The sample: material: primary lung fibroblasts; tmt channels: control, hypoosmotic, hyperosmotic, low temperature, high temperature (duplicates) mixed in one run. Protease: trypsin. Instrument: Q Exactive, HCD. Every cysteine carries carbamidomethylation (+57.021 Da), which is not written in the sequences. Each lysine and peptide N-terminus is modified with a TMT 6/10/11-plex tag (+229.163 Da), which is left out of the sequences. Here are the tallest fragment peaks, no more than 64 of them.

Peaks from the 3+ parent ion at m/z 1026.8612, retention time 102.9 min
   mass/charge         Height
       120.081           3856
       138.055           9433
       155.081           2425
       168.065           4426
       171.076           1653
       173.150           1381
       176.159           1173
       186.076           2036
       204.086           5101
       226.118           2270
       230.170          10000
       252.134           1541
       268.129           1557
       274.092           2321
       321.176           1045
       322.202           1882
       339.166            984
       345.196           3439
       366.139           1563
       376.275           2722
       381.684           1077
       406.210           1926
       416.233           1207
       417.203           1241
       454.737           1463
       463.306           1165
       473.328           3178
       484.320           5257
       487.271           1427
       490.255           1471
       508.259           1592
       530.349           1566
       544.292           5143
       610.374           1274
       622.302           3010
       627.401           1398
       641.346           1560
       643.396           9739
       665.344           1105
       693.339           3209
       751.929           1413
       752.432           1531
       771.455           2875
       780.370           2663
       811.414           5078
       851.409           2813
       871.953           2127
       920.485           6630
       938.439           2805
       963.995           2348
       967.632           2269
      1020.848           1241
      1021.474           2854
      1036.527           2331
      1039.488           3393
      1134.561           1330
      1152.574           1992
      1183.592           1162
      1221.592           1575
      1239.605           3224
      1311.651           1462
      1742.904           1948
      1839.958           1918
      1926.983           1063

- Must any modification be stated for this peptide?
  None.

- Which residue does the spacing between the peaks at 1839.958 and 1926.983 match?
  They sit 87.025 apart, and that matches serine (S) (residue mass 87.032).

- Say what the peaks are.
  m/z 376.275: y(1)
m/z 463.306: y(2)
m/z 610.374: y(3)
m/z 967.632: y(4)
m/z 484.320: y(4)(2+)
m/z 1742.904: y(11)
m/z 871.953: y(11)(2+)
m/z 1839.958: y(12)
m/z 920.485: y(12)(2+)
m/z 1926.983: y(13)
m/z 963.995: y(13)(2+)
m/z 345.196: b(1)
m/z 508.259: b(2)
m/z 622.302: b(3)
m/z 693.339: b(4)
m/z 780.370: b(5)
m/z 851.409: b(6)
m/z 938.439: b(7)
m/z 1039.488: b(8)
m/z 1152.574: b(9)
m/z 1239.605: b(10)
m/z 1021.474: b(8)-H2O
m/z 1134.561: b(9)-H2O
m/z 1221.592: b(10)-H2O
m/z 665.344: a(4)
m/z 1020.848: precursor-H2O(3+)
m/z 120.081: imm(F)
m/z 230.170: tag ion

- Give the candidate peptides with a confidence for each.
  DYNASASTISPPSSMEEDKFSK - probable